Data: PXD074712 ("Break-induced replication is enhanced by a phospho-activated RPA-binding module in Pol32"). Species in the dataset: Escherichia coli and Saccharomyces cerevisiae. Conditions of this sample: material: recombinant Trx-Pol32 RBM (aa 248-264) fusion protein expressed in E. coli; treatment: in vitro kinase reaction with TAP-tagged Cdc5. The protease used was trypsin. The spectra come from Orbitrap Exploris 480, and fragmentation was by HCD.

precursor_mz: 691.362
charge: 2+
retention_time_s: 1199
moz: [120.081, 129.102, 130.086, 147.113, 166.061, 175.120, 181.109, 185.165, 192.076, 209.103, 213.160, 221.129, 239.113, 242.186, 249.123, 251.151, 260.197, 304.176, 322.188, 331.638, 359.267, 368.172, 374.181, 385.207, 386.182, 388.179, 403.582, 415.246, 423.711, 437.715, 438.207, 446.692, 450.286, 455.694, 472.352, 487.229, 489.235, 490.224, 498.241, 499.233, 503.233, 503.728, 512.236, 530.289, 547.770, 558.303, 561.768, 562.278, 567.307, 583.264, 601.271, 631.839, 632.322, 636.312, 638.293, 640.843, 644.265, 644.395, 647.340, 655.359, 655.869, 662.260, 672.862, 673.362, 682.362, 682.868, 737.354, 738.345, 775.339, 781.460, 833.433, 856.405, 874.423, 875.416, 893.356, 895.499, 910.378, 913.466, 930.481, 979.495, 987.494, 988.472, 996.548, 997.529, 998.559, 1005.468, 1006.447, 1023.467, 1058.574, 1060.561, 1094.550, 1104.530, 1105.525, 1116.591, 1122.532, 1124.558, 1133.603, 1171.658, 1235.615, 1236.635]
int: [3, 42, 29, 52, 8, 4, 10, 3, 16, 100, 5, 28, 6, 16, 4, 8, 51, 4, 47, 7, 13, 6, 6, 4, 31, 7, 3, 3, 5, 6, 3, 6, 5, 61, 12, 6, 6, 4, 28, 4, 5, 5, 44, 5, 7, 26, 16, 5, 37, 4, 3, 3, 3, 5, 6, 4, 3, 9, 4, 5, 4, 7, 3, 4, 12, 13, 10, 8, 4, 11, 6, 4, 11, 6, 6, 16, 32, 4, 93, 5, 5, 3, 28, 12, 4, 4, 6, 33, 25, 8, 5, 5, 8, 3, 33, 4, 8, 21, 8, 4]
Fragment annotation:
120.08  immonium F
129.10  y1-H2O
130.09  y1-NH3
147.11  y1
185.17  internal-IV-CO
213.16  internal-IV
221.13  a2
239.11  internal-HT
242.19  y2-H2O
249.12  b2
260.20  y2
359.27  y3
368.17  b3-H2O
385.21  internal-GDIV
386.18  b3
446.69  b8-H2O 2+
455.69  b8 2+
472.35  y4
487.23  b4
503.23  b9-H2O 2+
503.73  b9-NH3 2+
512.24  b9 2+
558.30  y10-H2O 2+
561.77  b10 2+
567.31  y10 2+
583.26  b5-H2O
601.27  b5
631.84  y11-H2O 2+
632.32  y11-NH3 2+
640.84  y11 2+
644.40  y6
682.36  prec-H2O 2+
682.87  prec-H2O 2+ isotope
781.46  y7
893.36  b8-NH3
895.50  y8
910.38  b8
996.55  y9
1006.45  b9-NH3
1023.47  b9
1104.53  b10-H2O
1116.59  y10-NH3
1122.53  b10
1133.60  y10
1235.62  b11
Best match: TFHTNHGDIVIK [near certain]
Calculated mass: 1380.7150 Da | Matched intensity: 56% | Protein match: Peptidyl-prolyl cis-trans isomerase B (ppiB, P23869) | Location: 3-14 | Species: Escherichia coli | Peptide ends: one end was not made by the enzyme | Residues whose order the peaks leave open: G7-D8